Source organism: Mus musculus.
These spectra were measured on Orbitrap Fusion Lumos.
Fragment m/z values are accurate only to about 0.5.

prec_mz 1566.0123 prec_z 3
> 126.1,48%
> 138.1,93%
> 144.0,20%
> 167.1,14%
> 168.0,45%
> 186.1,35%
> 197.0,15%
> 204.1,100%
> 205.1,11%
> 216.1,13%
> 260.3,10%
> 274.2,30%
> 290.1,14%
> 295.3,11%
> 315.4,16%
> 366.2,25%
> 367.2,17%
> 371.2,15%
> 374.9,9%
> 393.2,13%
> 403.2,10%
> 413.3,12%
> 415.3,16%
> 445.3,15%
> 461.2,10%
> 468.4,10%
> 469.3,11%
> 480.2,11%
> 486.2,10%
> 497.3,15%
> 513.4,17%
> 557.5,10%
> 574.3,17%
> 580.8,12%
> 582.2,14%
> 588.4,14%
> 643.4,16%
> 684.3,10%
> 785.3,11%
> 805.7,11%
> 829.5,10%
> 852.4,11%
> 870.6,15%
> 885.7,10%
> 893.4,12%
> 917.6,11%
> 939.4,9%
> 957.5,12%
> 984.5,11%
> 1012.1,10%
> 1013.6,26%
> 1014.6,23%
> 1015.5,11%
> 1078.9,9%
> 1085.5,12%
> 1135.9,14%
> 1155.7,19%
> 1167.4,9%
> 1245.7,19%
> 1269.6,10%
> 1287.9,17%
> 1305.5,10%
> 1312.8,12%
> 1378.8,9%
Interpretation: none found
Precursor neutral mass: 4695.015 Da